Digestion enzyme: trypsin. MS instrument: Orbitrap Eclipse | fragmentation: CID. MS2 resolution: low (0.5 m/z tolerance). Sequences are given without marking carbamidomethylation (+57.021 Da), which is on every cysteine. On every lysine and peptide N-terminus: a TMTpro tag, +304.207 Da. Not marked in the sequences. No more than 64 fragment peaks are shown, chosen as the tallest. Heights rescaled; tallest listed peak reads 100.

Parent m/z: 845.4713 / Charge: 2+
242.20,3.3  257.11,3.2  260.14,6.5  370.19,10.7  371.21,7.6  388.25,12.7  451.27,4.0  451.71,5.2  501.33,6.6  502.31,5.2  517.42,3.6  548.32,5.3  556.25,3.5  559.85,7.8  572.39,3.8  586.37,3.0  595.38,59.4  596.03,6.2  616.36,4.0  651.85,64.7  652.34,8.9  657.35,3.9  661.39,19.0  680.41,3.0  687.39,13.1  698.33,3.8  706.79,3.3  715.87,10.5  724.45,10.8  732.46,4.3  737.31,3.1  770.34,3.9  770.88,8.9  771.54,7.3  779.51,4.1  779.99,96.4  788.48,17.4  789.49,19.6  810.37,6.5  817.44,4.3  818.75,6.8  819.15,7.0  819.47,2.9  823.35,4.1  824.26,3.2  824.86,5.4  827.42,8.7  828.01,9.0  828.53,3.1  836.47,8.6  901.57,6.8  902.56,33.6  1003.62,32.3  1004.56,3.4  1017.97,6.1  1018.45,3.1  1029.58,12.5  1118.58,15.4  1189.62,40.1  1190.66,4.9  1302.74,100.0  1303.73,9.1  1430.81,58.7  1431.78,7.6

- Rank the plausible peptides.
  GGEIQLTDALQQL - 99%

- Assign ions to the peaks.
  - y2-18, 242.20
- y2, 260.14
- y3-18, 370.19
- y3, 388.25
- y4, 501.33
- b3, 548.32
- y5, 572.39
- b4, 661.39
- y6, 687.39
- y7-18, 770.34
- y7, 788.48
- b5, 789.49
- precursor-18^2, 836.47
- y8, 901.57
- b6, 902.56
- b7, 1003.62
- b7 M+1, 1004.56
- y9, 1029.58
- b8, 1118.58
- b9, 1189.62
- b9 M+1, 1190.66
- b10, 1302.74
- b10 M+1, 1303.73
- b11, 1430.81
- b11 M+1, 1431.78

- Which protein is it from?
  UTP--glucose-1-phosphate uridylyltransferase (KY5_3383c, A0A291Q9L7), residues 234 to 246.

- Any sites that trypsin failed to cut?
  No missed cleavages.